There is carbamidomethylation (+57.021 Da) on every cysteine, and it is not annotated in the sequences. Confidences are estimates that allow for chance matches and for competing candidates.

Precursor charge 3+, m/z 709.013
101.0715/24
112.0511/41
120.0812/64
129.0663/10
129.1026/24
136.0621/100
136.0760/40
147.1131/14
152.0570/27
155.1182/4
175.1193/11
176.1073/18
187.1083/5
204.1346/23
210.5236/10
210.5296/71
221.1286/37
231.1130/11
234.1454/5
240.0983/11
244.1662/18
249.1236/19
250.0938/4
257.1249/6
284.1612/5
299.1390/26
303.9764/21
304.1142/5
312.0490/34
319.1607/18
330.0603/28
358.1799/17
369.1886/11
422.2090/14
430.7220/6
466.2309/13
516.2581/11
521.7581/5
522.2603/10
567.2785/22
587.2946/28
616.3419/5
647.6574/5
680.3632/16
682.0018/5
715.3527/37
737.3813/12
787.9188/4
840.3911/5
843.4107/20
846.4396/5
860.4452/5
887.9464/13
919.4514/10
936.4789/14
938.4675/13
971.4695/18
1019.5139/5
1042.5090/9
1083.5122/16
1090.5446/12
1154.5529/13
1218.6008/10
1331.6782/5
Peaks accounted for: {"F immonium": 120.0812, "b6": 715.3527, "b5": 587.2946, "y1-H2O": 129.1026, "Q immonium": 101.0715, "y2": 204.1346, "y5": 567.2785, "b7": 843.4107, "b8": 971.4695, "y3": 319.1607, "b6^2+": 358.1799, "y9": 1083.5122, "y6": 680.3632, "y1": 147.1131, "y8": 936.4789, "b7^2+": 422.2090, "y10": 1154.5529, "y4": 466.2309, "b3": 369.1886, "b4": 516.2581, "y8-NH3": 919.4514, "b9": 1042.5090, "b9^2+": 521.7581, "y9-CH4SO": 1019.5139, "y2-NH3": 187.1083}
Leading candidate: RPDFAQQQAM(+15.99)QQLTFDGK
Certainty: near certain
Modifications: oxidation on M10 | Theoretical neutral mass: 2124.0058 Da | Backbone bonds with an ion: 14 of 17 | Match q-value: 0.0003 | From protein: pre-mRNA 3' end processing protein WDR33 (Wdr33, Q8K4P0) | Position in protein: 29-46 | Stretches of unproven order: R1-D3

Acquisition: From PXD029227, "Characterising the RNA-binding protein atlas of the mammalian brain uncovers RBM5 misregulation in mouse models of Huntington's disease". Source organism: Mus musculus. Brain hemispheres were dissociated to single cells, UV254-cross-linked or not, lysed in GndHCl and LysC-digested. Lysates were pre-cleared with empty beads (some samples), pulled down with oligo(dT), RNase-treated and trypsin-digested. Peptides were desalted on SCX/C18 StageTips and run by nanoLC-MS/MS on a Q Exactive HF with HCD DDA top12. Recorded for this sample: material: brain hemisphere dissociated cells; genotype: wild type (R6/2 littermate); treatment: UV cross-linked (254 nm); extract: oligo(dT) pull-down of RNA-bound peptides; method: Q Exactive HF, C18 nanoLC, DDA. The protease here was trypsin. The method of fragmentation was HCD.